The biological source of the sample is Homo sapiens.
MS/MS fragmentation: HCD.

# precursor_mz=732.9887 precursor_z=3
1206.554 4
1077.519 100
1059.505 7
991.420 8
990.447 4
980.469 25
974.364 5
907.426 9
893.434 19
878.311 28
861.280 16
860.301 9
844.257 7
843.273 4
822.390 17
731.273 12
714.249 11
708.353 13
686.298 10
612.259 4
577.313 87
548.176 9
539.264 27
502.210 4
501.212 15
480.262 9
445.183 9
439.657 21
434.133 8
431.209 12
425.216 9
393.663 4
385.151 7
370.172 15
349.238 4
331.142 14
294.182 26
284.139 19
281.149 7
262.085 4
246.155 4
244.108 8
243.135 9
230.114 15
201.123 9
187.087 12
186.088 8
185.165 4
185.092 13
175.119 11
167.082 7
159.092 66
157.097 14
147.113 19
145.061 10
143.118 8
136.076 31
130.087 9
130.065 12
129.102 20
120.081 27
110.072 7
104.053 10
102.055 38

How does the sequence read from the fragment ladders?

Taking the precursor at m/z 732.9887 with its charge of 3+, we get a neutral mass of 2195.944 Da.

y series | from C-terminus | start H2O + H+ (19.018):
y1 147.113: +128.095 = K
y2 294.182: +147.069 = F
y3 480.262: +186.080 = W
y4 577.313: +97.051 = P
y5 708.353: +131.040 = M
y6 822.390: +114.037 = N
y7 893.434: +71.044 = A
y8 980.469: +87.035 = S
y9 1077.519: +97.050 = P
y10 1206.554: +129.035 = E
Mass difference, last y ion to MH+: 990.40 = a gap of unknown composition

b ions, from the N-terminus, starting at a proton (1.007):
b2 145.061: +144.054 = perhaps G + S (order unknown)
b3 331.142: +186.081 = W
b4 445.183: +114.041 = N
b5 502.210: +57.027 = G
b7 731.273: +229.063 = perhaps D + N (order unknown)
b8 878.311: +147.038 = M(+15.99)

Joining the ladders at b 878.311 and y 1206.554: 113.09 = L/I

Reading, N- to C-terminus: [gap 144.054]WNG[gap 229.063]M[Oxidation]LEPSANMPWFK (unresolved stretches are given as masses). L stands for leucine or isoleucine, which have the same mass.

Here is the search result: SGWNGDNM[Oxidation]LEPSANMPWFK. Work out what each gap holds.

SG weighs 144.053, for the gap of 144.054.
DN weighs 229.070, for the gap of 229.063.
Peptide mass: 2195.940 Da (calculated).

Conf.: 99%
Peak identities: 102.055 = immonium E, 104.053 = immonium M, 120.081 = immonium F, 129.102 = y1-H2O+, 130.087 = y1-NH3+, 145.061 = b2+, 147.113 = y1+, 157.097 = int PS-CO, 159.092 = immonium W, 167.082 = int PS-H2O, 185.092 = int PS, 186.088 = int AN, 243.135 = int LE, 244.108 = int GW, 262.085 = int NM[Oxidation], 284.139 = int PW, 294.182 = y2+, 331.142 = b3+, 370.172 = int PSAN, 431.209 = int PWF, 434.133 = int GDNM[Oxidation], 445.183 = b4+, 480.262 = y3+, 501.212 = int PSANM, 502.210 = b5+, 539.264 = y9++, 577.313 = y4+, 708.353 = y5+, 714.249 = b7-NH3+, 731.273 = b7+, 822.390 = y6+, 860.301 = b8-H2O+, 861.280 = b8-NH3+, 878.311 = b8+, 893.434 = y7+, 974.364 = b9-NH3+, 980.469 = y8+, 1059.505 = y9-H2O+, 1077.519 = y9+, 1206.554 = y10+